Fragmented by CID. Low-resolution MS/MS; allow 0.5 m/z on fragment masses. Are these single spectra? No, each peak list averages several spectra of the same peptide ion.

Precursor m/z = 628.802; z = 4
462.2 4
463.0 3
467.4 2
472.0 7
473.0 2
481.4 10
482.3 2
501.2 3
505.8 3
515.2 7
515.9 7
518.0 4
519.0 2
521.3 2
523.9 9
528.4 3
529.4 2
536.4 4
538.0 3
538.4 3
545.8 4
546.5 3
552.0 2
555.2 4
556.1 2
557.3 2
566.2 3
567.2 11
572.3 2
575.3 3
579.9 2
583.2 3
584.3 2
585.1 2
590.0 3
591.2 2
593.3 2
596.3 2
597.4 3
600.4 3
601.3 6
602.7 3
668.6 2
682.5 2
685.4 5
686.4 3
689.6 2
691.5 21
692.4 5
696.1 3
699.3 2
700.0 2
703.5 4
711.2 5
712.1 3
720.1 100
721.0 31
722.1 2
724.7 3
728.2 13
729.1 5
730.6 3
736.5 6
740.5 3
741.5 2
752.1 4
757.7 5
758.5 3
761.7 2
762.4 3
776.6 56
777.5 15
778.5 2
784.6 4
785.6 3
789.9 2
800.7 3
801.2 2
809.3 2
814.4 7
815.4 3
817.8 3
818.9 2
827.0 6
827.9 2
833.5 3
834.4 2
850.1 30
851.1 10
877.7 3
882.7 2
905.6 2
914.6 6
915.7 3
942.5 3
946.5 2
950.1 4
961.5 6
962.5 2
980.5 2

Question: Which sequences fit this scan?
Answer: IKGEGEAEM(+15.99)LGFYEAMQNHTIK
Match probability: 98%

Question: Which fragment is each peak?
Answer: [(720.1, "y12²⁺"), (776.6, "y13²⁺"), (850.1, "y14²⁺"), (691.5, "y11²⁺"), (567.2, "y14³⁺"), (481.4, "b9²⁺ or y4-NH3"), (814.4, "b8"), (961.5, "b9"), (685.4, "b7"), (815.4, "b8 iso1"), (740.5, "y6"), (686.4, "b7 iso1"), (962.5, "b9 iso1")]

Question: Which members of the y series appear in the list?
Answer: y6, y11, y12, y13 and y14.

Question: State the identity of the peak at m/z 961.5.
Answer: m/z 961.5 corresponds to b9, i.e. the first 9 residues (IKGEGEAEM), charge 1+.

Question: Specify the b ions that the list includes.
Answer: b7, b8 and b9.